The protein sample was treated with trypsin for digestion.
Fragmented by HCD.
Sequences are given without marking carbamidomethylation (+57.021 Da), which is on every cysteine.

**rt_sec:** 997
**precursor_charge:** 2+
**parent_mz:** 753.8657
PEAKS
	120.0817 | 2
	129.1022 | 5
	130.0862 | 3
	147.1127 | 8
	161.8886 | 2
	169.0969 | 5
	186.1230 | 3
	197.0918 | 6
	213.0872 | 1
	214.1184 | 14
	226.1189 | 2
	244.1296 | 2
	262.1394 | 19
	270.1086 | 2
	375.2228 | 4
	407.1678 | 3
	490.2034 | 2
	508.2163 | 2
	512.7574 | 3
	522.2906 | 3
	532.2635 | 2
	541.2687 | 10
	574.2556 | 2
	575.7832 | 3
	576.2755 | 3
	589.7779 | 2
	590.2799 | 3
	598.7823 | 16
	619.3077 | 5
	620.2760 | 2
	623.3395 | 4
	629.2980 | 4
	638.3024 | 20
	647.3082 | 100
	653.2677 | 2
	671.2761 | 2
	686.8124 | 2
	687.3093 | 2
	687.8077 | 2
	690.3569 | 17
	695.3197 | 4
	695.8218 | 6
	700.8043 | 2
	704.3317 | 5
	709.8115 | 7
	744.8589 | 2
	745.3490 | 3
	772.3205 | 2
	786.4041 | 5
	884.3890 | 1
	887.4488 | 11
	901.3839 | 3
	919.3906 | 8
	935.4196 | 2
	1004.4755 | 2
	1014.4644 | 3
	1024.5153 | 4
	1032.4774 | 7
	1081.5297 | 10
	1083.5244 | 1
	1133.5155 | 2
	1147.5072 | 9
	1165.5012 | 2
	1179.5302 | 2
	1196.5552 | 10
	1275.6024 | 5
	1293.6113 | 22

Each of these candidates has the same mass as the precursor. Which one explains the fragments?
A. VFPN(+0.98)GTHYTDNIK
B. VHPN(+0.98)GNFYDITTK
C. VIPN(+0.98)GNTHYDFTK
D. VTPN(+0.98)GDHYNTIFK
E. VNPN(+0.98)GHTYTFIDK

E, VNPN(+0.98)GHTYTFIDK. A count of matched b and y ions gives 2 for A, 4 for B, 2 for C, 2 for D and 19 for E.

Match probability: 99%
Peak annotations:
- y1+, 147.1127
- y2+, 262.1394
- y3+, 375.2228
- y4+, 522.2906
- y5+, 623.3395
- y6+, 786.4041
- y7+, 887.4488
- y8+, 1024.5153
- y8++, 512.7574
- y9+, 1081.5297
- y9++, 541.2687
- y10+, 1196.5552
- y10++, 598.7823
- y11+, 1293.6113
- y11++, 647.3082
- y12++, 704.3317
- b2+, 214.1184
- b6+, 620.2760
- b8+, 884.3890
- y1-H2O+, 129.1022
- y1-NH3+, 130.0862
- y2-H2O+, 244.1296
- y9-H2O++, 532.2635
- y10-NH3+, 1179.5302
- y10-H2O++, 589.7779
- y11-H2O+, 1275.6024
- y11-H2O++, 638.3024
- y12-H2O++, 695.3197
- y12-NH3++, 695.8218
- b2-NH3+, 197.0918
- a2+, 186.1230
- precursor-H2O++, 744.8589
- precursor-NH3++, 745.3490
- PN(+0.98) internal, 213.0872
- PN(+0.98)G internal, 270.1086
- PN(+0.98)GH internal, 407.1678
- PN(+0.98)GHT internal, 508.2163
- PN(+0.98)GHTY internal, 671.2761
- immonium F, 120.0817
- y10-H2O++ M+1, 590.2799